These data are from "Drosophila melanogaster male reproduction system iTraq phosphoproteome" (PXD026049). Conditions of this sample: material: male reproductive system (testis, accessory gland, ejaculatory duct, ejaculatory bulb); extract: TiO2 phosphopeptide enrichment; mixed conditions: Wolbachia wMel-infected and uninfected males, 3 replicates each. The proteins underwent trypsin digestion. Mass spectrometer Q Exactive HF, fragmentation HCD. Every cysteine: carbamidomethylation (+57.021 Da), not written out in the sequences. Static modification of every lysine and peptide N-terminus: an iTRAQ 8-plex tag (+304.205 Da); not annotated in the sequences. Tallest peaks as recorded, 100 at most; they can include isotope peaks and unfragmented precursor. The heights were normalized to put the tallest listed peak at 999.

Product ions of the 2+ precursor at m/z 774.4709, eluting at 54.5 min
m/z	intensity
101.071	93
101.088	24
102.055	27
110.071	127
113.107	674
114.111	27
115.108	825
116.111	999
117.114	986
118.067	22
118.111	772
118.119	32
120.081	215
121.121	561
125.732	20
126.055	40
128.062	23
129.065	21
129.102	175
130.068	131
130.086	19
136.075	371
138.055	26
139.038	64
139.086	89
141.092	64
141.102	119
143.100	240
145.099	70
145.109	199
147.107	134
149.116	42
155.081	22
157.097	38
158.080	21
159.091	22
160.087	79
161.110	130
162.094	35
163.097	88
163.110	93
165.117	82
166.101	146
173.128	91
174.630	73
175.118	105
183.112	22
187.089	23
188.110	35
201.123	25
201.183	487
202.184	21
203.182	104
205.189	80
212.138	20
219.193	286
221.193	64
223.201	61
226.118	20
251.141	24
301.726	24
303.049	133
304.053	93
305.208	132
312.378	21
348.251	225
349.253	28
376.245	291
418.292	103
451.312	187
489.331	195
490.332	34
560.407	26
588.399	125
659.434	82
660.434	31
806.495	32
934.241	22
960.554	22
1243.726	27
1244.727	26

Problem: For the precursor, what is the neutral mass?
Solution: M = (m/z − 1.00728) × 2 = 1546.927 Da.

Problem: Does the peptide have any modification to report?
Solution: No modification to report.

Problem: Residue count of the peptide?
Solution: It contains 8 residues.

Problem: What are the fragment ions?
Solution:
451.312 → y1
960.554 → y5
376.245 → b1
489.331 → b2
588.399 → b3
659.434 → b4
806.495 → b5
348.251 → a1
560.407 → a3
101.071 → Imm-Q
136.075 → Imm-Y
305.208 → tag ion
113.107 → tag reporter
114.111 → tag reporter
115.108 → tag reporter
116.111 → tag reporter
117.114 → tag reporter
118.111 → tag reporter
118.119 → tag reporter
121.121 → tag reporter
349.253 → a1 isotope
490.332 → b2 isotope
660.434 → b4 isotope

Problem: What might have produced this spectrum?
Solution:
1) ALVAFYQK (99%)

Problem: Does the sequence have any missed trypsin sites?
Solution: None were missed.

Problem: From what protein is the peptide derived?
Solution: Small ribosomal subunit protein uS9 (RpS16, Q9W237), residues 93 to 100.

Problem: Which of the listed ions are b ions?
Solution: b1, b2, b3, b4 and b5.

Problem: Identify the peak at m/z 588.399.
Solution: The m/z 588.399 peak is b3, meaning the first 3 residues (ALV), charge 1+.